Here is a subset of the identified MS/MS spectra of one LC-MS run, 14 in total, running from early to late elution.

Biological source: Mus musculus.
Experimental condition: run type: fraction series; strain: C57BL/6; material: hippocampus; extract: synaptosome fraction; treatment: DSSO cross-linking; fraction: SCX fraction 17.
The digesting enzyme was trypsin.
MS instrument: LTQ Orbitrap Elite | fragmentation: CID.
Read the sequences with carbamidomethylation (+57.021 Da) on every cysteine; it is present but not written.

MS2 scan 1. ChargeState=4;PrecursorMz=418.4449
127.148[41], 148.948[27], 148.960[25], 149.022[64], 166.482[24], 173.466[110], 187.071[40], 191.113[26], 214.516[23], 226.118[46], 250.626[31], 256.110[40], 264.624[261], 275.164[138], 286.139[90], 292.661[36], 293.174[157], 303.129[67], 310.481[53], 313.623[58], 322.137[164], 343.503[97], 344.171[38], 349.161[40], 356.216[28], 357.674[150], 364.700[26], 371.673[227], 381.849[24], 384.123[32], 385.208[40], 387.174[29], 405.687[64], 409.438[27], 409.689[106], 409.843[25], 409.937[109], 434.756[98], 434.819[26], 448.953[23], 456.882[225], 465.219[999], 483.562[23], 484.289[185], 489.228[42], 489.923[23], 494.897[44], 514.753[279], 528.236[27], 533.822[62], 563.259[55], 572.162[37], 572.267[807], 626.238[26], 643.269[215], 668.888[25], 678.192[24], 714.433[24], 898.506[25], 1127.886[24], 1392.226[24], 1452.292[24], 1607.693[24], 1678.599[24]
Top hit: TSNPQDVTEDDGHKK
Confidence: probable, 90%
Other possibilities: none in contention
Error: -2.3 ppm | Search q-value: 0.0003
Fragment assignments:
226.118  int(PQ)
292.661  y5 2+
303.129  b3
310.481  y8 3+
343.503  y9 3+
381.849  y10 3+
405.687  y7-H2O 2+
456.882  y12 3+
465.219  y8 2+
494.897  y13 3+
514.753  y9 2+
528.236  b5
563.259  y10-H2O 2+
572.267  y10 2+
626.238  b6-NH3
643.269  b6

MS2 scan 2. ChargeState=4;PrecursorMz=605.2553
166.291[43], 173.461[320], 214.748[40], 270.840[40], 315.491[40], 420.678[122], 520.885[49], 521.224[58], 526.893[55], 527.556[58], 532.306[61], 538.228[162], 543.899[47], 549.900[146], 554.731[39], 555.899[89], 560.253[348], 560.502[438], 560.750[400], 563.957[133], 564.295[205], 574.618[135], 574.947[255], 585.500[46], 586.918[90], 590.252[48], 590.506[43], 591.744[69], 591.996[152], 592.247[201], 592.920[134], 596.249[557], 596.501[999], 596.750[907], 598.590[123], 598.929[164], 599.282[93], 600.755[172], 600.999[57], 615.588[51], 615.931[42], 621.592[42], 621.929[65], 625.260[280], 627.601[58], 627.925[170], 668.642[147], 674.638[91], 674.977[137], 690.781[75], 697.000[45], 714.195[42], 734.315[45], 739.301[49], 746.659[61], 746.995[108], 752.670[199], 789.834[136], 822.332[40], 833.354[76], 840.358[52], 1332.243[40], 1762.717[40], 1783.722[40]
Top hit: SPTSDHVNGHCTSPTSQSCSSGK
Confidence: probable, 90%
Other possibilities: none in contention
Error: -2.1 ppm | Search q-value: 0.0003
Fragment assignments:
420.678  y8 2+
526.893  b15 3+
527.556  y15 3+
538.228  y5
554.731  y11-NH3 2+
555.899  b16 3+
596.750  b11 2+
598.590  b17 3+
598.929  b17 3+ iso1
600.755  parent-H2O 4+
600.999  parent-NH3 4+
625.260  b6
627.601  b18 3+
690.781  b13 2+
739.301  b14 2+
789.834  b15 2+
822.332  y8-H2O
833.354  b16 2+
840.358  y8

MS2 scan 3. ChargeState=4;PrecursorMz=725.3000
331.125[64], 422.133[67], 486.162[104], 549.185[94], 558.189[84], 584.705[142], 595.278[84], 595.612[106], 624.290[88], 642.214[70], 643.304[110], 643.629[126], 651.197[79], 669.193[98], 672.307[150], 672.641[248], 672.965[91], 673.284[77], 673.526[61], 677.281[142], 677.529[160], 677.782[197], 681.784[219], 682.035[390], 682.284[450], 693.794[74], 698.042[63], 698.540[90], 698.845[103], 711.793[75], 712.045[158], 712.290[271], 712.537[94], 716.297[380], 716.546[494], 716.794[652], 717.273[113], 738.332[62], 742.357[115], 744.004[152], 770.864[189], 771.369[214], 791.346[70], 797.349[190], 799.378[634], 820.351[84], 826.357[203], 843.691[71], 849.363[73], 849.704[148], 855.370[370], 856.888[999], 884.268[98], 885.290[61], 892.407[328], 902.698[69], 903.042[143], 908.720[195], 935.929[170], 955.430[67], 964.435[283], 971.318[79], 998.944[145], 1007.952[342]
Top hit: SSCSSCSQSGSADGGSTNGCNHERAPLK
Confidence: secure, 99%
Other possibilities: none in contention
Error: -0.5 ppm | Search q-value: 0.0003
Fragment assignments:
331.125  int(GSAD)
422.133  b4
595.278  y17 3+
595.612  y17 3+ iso1
624.290  y18 3+
643.304  y19 3+
651.197  b6-H2O
669.193  b6
672.307  y20 3+
672.641  y20 3+ iso1
681.784  y26 4+
682.035  y26 4+ iso1
682.284  y26 4+ iso2
698.845  y12 2+
742.357  y13 2+
744.004  y22 3+
770.864  y14 2+
771.369  y14 2+ iso1
797.349  y23 3+
799.378  y15 2+
826.357  y24 3+
855.370  y25 3+
856.888  y16 2+
892.407  y17 2+
908.720  y26 3+
935.929  y18 2+
955.430  y19-H2O 2+
964.435  y19 2+
971.318  b9
998.944  y20-H2O 2+
1007.952  y20 2+

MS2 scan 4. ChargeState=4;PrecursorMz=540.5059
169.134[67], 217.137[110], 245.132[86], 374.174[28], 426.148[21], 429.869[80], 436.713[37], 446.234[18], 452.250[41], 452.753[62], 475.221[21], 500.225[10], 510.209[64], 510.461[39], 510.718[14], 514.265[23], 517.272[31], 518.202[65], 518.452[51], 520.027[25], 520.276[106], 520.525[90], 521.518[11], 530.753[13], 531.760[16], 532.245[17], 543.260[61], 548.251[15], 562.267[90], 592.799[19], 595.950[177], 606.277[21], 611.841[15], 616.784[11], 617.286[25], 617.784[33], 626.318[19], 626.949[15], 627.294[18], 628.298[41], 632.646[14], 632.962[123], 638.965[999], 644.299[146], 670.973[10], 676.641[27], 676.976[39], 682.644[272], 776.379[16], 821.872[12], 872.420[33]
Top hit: LMETGPKDPCRMPEASSPR
Confidence: probable, 90%
Other possibilities: none in contention
Error: -1.1 ppm | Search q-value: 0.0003
Fragment assignments:
217.137  a2
245.132  b2
374.174  b3
429.869  y11 3+
436.713  b8 2+
446.234  y4
475.221  b4
517.272  y5
532.245  b5
543.260  y14 3+
548.251  b14 3+
562.267  y15 3+
595.950  y16 3+
638.965  y17 3+
644.299  y11 2+
682.644  y18 3+
821.872  b14 2+
872.420  b8

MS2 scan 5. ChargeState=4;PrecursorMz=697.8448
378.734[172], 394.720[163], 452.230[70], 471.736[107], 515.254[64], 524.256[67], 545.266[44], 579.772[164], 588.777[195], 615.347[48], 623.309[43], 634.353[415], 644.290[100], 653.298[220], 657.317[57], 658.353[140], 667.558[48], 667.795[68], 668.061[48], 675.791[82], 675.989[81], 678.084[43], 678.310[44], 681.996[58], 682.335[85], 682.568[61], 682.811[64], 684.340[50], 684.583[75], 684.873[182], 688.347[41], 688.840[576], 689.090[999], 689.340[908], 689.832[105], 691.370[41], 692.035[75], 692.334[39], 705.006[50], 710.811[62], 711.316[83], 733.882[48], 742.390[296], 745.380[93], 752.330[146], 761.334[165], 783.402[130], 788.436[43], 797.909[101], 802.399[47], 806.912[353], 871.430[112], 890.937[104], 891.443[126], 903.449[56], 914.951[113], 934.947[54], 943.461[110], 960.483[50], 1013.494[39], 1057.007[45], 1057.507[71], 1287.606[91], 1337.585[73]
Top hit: RASETLSGTGSEEDTPASEPTTALPRK
Confidence: probable, 90%
Other possibilities: none in contention
Error: -0.8 ppm | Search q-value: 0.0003
Fragment assignments:
452.230  b9 2+
471.736  b10-H2O 2+
515.254  b11-H2O 2+
524.256  b11 2+
545.266  b5
579.772  b12-H2O 2+
588.777  b12 2+
634.353  y12 2+
644.290  b13-H2O 2+
653.298  b13 2+
658.353  b6
681.996  y20 3+
682.335  y20 3+ iso1
684.873  y13 2+
710.811  b14 2+
711.316  b14 2+ iso1
733.882  y14-NH3 2+
742.390  y14 2+
745.380  b7
752.330  b15-H2O 2+
761.334  b15 2+
797.909  y15-H2O 2+
802.399  b8
806.912  y15 2+
871.430  y16 2+
903.449  b9
914.951  y17 2+
934.947  y18-NH3 2+
943.461  y18 2+
1013.494  y20-H2O 2+
1057.007  y21-H2O 2+
1057.507  y21-NH3 2+

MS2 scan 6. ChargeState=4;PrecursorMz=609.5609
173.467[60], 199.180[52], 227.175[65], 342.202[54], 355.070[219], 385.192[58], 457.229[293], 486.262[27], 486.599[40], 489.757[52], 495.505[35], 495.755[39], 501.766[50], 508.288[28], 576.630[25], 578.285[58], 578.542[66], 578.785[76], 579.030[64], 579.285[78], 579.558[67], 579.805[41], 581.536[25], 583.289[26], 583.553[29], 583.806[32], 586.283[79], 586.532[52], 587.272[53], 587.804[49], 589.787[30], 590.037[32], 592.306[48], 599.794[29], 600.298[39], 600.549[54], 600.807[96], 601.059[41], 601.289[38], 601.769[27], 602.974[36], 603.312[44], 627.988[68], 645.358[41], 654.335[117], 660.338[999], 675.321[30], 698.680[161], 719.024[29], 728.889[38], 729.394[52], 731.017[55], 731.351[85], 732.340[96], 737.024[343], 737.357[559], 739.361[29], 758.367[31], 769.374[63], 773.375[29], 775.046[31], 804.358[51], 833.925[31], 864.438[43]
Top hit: LLDDPGPPGGPRPQAPTPCTHVR
Confidence: probable, 90%
Other possibilities: none in contention
Error: -1.3 ppm | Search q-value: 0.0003
Fragment assignments:
199.180  a2
227.175  b2
342.202  b3
385.192  y6 2+
457.229  b4
576.630  y16 3+
592.306  int(PQAPTP)
627.988  y18 3+
660.338  y19 3+
698.680  y20 3+
737.024  y21 3+
737.357  y21 3+ iso1
769.374  y6
833.925  b17 2+
864.438  y16 2+

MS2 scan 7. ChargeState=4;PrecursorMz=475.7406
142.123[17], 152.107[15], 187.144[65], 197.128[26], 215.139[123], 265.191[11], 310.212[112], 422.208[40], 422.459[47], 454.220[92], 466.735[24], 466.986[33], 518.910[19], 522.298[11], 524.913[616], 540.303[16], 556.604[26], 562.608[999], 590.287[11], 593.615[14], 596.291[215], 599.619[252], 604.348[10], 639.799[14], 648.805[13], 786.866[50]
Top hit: LTLPDTCRSDHMVVQK
Confidence: probable, 90%
Other possibilities: none in contention
Error: -0.5 ppm | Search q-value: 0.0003
Fragment assignments:
187.144  a2
197.128  b2-H2O
215.139  b2
310.212  b3-H2O
422.208  y14 4+
422.459  y14 4+ iso1
454.220  y11 3+
522.298  b5-H2O
524.913  y13 3+
540.303  b5
562.608  y14 3+
596.291  y15 3+
604.348  y5
639.799  b11-H2O 2+
648.805  b11 2+
786.866  y13 2+

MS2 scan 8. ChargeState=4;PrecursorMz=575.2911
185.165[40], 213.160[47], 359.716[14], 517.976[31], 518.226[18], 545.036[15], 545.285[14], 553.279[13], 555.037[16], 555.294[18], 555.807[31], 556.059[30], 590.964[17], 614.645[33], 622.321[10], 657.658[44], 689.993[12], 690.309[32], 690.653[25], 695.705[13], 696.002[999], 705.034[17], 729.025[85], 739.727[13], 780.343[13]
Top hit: IVDEANARGEAVGVHCALGFGR
Confidence: probable, 90%
Other possibilities: none in contention
Error: +0.8 ppm | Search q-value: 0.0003
Fragment assignments:
185.165  a2
213.160  b2
590.964  y17 3+
614.645  y18 3+
622.321  y12 2+
657.658  y19 3+
696.002  y20 3+
729.025  y21 3+

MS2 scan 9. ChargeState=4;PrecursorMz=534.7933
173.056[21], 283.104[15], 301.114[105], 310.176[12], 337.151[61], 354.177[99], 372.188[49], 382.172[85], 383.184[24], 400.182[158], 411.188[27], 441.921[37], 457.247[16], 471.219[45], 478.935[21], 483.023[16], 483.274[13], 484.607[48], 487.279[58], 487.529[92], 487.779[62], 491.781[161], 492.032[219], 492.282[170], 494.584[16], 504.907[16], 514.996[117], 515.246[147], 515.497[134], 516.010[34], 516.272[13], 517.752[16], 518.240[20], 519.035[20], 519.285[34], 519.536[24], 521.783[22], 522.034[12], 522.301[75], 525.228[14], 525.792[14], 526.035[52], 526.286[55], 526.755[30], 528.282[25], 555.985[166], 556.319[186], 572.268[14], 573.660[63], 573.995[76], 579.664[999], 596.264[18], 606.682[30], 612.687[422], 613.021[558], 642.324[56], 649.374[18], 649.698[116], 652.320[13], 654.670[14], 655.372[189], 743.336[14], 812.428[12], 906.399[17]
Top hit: GDQVATLQGHQSVIQALSRK
Confidence: probable, 90%
Other possibilities: none in contention
Error: -0.3 ppm | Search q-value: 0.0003
Fragment assignments:
173.056  b2
283.104  b3-H2O
301.114  b3
372.188  a4
382.172  b4-H2O
400.182  b4
441.921  y12 3+
471.219  b5
484.607  y13 3+
491.781  y18 4+
492.032  y18 4+ iso1
492.282  y18 4+ iso2
522.301  y14 3+
555.985  y15 3+
556.319  y15 3+ iso1
572.268  b6
579.664  y16 3+
612.687  y17 3+
613.021  y17 3+ iso1
652.320  b13-H2O 2+
655.372  y18 3+

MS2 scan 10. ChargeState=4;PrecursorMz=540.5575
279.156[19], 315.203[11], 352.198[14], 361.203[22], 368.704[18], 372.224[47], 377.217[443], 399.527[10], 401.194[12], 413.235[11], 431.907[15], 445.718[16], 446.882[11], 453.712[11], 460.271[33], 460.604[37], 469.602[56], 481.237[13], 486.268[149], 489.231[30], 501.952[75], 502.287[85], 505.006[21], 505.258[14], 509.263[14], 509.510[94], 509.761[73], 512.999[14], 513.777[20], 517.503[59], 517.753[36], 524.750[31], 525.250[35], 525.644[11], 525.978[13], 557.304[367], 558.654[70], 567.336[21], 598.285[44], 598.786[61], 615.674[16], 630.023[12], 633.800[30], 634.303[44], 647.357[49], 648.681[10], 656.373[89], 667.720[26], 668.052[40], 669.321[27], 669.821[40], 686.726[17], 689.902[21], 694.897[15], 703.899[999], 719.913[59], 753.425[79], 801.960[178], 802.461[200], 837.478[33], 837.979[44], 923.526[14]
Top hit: TGLQHLAPAHPLGLPVANGPAK
Confidence: secure, 99%
Other possibilities: none in contention
Error: -0.1 ppm | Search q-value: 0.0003
Fragment assignments:
279.156  y6 2+
315.203  y3
352.198  b7-H2O 2+
361.203  b7 2+
368.704  y8-NH3 2+
372.224  y4
377.217  y8 2+
431.907  b13 3+
469.602  b14 3+
486.268  y5
501.952  b15 3+
502.287  b15 3+ iso1
513.777  b10 2+
557.304  y6
558.654  b17 3+
567.336  y12 2+
615.674  b19 3+
630.023  y19 3+
647.357  b13 2+
656.373  y7
667.720  y20 3+
668.052  y20 3+ iso1
686.726  y21 3+
694.897  b14-H2O 2+
703.899  b14 2+
719.913  y15 2+
753.425  y8
801.960  b16 2+
802.461  b16 2+ iso1
837.478  b17 2+
837.979  b17 2+ iso1
923.526  y10

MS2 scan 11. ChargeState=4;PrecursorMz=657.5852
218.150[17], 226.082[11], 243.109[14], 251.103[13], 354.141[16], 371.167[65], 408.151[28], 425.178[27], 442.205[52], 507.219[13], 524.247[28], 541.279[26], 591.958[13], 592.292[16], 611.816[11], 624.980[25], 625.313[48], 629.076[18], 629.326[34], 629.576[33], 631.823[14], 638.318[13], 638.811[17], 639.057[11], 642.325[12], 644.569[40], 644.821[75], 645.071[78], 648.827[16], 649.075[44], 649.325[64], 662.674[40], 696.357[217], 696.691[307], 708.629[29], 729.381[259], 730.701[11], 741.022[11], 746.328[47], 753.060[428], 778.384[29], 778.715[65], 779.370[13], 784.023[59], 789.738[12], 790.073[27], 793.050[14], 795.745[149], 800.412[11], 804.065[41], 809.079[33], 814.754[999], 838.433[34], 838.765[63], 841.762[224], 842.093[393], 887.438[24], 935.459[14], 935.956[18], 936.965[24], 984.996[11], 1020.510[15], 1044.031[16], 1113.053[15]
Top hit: NAGQAVTIVAQYRPEEYSRFEAK
Confidence: probable, 90%
Other possibilities: none in contention
Error: -0.9 ppm | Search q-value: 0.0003
Fragment assignments:
218.150  y2
226.082  b3-NH3
243.109  b3
251.103  int(YS)
354.141  b4-NH3
371.167  b4
425.178  b5-NH3
442.205  b5
524.247  b6-NH3
541.279  b6
591.958  y14 3+
592.292  y14 3+ iso1
624.980  y15 3+
625.313  y15 3+ iso1
629.076  y22 4+
629.326  y22 4+ iso1
629.576  y22 4+ iso2
642.325  b7
662.674  y16 3+
696.357  y17 3+
696.691  y17 3+ iso1
729.381  y18 3+
753.060  y19 3+
779.370  y12-NH3 2+
795.745  y20 3+
804.065  b21 3+
814.754  y21 3+
838.433  y22 3+
838.765  y22 3+ iso1
887.438  y14 2+
936.965  y15 2+
984.996  y16-NH3 2+
1044.031  y17 2+

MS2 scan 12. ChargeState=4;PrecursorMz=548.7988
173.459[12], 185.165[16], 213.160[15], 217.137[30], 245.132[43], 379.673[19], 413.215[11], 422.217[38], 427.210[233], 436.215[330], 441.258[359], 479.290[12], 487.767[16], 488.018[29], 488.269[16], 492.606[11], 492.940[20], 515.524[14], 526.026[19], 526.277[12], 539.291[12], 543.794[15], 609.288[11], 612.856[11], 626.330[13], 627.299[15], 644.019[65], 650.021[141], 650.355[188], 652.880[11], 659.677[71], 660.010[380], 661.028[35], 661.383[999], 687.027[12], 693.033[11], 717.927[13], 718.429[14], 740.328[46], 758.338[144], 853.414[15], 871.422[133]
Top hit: MLPAEDTLPATDSALILHRK
Confidence: probable, 90%
Other possibilities: none in contention
Error: -0.5 ppm | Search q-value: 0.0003
Fragment assignments:
217.137  a2
245.132  b2
441.258  y12 3+
487.767  y18 4+
488.018  y18 4+ iso1
488.269  y18 4+ iso2
612.856  y11 2+
627.299  int(PAEDTL)
650.021  y18 3+
650.355  y18 3+ iso1
661.383  y12 2+
717.927  y13 2+
718.429  y13 2+ iso1
740.328  b7-H2O
758.338  b7
853.414  b8-H2O
871.422  b8

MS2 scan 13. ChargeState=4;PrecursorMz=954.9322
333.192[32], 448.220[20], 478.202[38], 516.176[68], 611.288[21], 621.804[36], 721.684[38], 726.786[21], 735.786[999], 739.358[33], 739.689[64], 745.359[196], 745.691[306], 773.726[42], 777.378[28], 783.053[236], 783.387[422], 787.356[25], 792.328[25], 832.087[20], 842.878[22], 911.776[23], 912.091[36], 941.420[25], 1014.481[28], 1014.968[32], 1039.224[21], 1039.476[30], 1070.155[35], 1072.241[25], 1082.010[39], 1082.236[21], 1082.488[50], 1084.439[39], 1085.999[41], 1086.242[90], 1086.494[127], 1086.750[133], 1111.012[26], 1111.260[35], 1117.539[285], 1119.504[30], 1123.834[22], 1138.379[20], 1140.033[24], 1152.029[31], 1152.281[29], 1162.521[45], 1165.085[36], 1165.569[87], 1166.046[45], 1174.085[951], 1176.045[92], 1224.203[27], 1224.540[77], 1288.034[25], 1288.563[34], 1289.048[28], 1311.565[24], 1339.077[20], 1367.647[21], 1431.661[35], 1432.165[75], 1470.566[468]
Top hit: RITNEPTGGSGATGNCPHLLEAIPCEEPSCYDWK
Confidence: probable, 90%
Other possibilities: none in contention
Error: +0.5 ppm | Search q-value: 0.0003
Fragment assignments:
333.192  y2
448.220  y3
478.202  y7 2+
516.176  int(PCEE)
611.288  y4
621.804  b13 2+
721.684  b21 3+
726.786  y11-H2O 2+
735.786  y11 2+
745.359  b22 3+
745.691  b22 3+ iso1
783.053  b23 3+
783.387  b23 3+ iso1
787.356  b16 2+
792.328  y12 2+
1082.010  b21 2+
1084.439  y8
1117.539  b22 2+
1123.834  b31 3+
1165.569  b23-NH3 2+
1174.085  b23 2+
1224.203  b33 3+
1224.540  b33 3+ iso1
1431.661  b27 2+
1432.165  b27 2+ iso1
1470.566  y11

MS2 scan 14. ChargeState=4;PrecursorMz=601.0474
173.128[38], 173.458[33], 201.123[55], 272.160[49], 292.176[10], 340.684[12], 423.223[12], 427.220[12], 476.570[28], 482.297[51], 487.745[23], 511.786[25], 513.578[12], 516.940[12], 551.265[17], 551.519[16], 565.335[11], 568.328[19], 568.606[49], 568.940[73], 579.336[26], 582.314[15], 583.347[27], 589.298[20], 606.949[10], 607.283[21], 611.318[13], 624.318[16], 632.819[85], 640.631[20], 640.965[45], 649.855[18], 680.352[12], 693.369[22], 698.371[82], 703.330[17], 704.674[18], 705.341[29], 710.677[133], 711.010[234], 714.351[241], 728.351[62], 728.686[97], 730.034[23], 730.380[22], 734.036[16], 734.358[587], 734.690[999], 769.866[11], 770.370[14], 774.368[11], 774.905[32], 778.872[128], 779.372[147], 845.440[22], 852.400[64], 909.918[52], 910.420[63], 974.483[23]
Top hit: SIAPITDFEYSQEFFDHVKK
Confidence: probable, 90%
Other possibilities: none in contention
Error: -1.4 ppm | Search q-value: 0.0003
Fragment assignments:
173.128  a2
201.123  b2
272.160  b3
427.220  int(PITD)
476.570  y11 3+
482.297  b5
565.335  b6-H2O
568.606  y13 3+
568.940  y13 3+ iso1
583.347  b6
589.298  y9 2+
606.949  y14 3+
607.283  y14 3+ iso1
632.819  y10 2+
640.631  y15 3+
640.965  y15 3+ iso1
698.371  b7
703.330  int(PITDFE)
705.341  y11-H2O 2+
710.677  y17 3+
711.010  y17 3+ iso1
714.351  y11 2+
734.358  y18 3+
734.690  y18 3+ iso1
769.866  y12-H2O 2+
770.370  y12-H2O 2+ iso1
778.872  y12 2+
779.372  y12 2+ iso1
845.440  b8
852.400  y13 2+
909.918  y14 2+
910.420  y14 2+ iso1
974.483  b9